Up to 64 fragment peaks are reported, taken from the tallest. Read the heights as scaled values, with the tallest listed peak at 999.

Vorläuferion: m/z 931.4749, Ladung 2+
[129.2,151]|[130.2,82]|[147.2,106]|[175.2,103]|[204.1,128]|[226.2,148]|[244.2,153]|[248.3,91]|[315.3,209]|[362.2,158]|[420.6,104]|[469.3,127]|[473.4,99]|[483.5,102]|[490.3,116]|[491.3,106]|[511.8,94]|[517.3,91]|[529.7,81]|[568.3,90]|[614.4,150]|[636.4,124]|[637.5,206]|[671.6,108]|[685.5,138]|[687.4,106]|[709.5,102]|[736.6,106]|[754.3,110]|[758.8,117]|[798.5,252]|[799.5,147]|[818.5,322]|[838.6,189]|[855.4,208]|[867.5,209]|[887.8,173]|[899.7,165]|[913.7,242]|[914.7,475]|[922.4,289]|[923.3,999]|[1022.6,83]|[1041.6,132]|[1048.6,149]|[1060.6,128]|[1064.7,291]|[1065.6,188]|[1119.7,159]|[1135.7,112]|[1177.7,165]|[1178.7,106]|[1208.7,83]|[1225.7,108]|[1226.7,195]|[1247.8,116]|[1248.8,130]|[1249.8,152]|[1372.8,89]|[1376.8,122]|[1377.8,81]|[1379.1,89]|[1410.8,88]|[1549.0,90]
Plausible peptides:
#1 KADGNGAAIAEQVFQNTK: very high
Explained intensity: 39% | Bonds covered: 12 of 17 | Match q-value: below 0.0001 | Order taken from the database: A2-D3, G4-N5, G6-A7, A10-Q12
Identified fragments: 129.2 is y1-H2O, 147.2 is y1, 248.3 is y2, 315.3 is b3, 362.2 is y3, 469.3 is b5-NH3, 473.4 is y4-NH3, 490.3 is y4, 614.4 is b7, 637.5 is y5, 685.5 is b8, 736.6 is y6, 798.5 is b9, 799.5 is b9 M+1, 867.5 is y17^2, 922.4 is precursor-H2O^2, 1064.7 is y9, 1065.6 is y9 M+1, 1177.7 is y10, 1178.7 is y10 M+1, 1208.7 is b13-NH3, 1225.7 is b13, 1248.8 is y11, 1372.8 is b14, 1376.8 is y13, 1377.8 is y13 M+1

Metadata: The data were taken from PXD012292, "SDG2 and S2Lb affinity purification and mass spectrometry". Species: Arabidopsis thaliana. Anti-GFP or anti-MYC trap immunoprecipitation from 10-day-old seedlings in modified RIPA buffer; single SDS-PAGE gel slice, in-gel trypsin/LysC digestion; nanoLC C18 100-min gradient on Orbitrap Fusion, HCD MS/MS in ion trap. Sample conditions: material: seedlings; time: 10 days old. Digest: trypsin. Acquisition was done on Orbitrap Fusion. Expect fragment mass errors of up to 0.5 m/z.